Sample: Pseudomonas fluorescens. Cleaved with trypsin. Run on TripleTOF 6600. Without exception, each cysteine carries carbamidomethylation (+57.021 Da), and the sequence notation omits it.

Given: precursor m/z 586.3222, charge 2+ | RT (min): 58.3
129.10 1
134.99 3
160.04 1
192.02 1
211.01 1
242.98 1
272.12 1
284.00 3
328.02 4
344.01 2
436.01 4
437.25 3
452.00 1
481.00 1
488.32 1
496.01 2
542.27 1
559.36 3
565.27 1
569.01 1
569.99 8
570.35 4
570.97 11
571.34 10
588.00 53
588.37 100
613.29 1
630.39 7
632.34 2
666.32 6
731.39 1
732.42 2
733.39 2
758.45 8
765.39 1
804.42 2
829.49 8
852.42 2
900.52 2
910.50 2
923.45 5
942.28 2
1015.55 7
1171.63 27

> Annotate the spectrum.
129.10: a2
272.12: b3
488.32: y4
542.27: b6
559.36: y5
613.29: b7
630.39: y6
666.32: b8-H2O
758.45: y7
829.49: y8
900.52: y9
910.50: b10
1015.55: y10

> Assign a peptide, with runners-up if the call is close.
GVDAAQAALLSR - 99%

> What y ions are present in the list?
y4, y5, y6, y7, y8, y9 and y10.

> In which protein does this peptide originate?
2,3,4,5-tetrahydropyridine-2,6-dicarboxylate N-succinyltransferase (dapD, A0A109L7E0), residues 70 to 81.